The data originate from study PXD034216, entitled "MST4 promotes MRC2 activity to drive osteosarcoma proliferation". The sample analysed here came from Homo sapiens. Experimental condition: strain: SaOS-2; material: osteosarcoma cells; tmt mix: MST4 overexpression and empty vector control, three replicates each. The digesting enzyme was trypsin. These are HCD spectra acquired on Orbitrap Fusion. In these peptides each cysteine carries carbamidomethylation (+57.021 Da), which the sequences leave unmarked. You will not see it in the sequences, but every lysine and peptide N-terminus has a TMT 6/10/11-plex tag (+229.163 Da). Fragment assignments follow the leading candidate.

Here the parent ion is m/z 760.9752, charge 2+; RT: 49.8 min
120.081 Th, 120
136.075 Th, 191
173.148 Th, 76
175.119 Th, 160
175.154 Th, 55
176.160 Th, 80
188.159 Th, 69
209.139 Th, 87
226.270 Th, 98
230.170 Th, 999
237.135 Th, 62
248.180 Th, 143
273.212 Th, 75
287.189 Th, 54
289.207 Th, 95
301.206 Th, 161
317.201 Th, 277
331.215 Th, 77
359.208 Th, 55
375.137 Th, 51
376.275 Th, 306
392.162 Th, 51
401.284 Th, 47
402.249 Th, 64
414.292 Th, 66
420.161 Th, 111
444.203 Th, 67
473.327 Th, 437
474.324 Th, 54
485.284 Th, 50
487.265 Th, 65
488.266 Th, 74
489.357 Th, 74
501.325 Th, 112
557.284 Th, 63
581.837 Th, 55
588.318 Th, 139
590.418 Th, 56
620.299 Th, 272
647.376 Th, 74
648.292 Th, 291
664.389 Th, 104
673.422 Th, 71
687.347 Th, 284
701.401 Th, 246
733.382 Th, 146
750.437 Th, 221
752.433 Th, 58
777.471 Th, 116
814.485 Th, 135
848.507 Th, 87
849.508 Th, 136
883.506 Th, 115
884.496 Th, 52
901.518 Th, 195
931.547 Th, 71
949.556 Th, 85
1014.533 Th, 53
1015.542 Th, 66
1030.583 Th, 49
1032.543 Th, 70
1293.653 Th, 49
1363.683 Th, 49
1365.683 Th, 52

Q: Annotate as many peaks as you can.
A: y1 at 376.28 | y2 at 473.33 | b1 at 301.21 | b2 at 414.29 | b3 at 501.33 | b4 at 664.39 | b5 at 777.47 | b6 at 848.51 | b7 at 949.56 | b7-18 at 931.55 | a1 at 273.21 | immonium Y at 136.08 | tag ion at 230.17

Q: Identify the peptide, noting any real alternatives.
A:
1) AISYLATVPK, very high, 99%

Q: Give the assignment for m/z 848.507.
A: m/z 848.507 is labelled b6, which refers to the first 6 residues (AISYLA), charge 1+.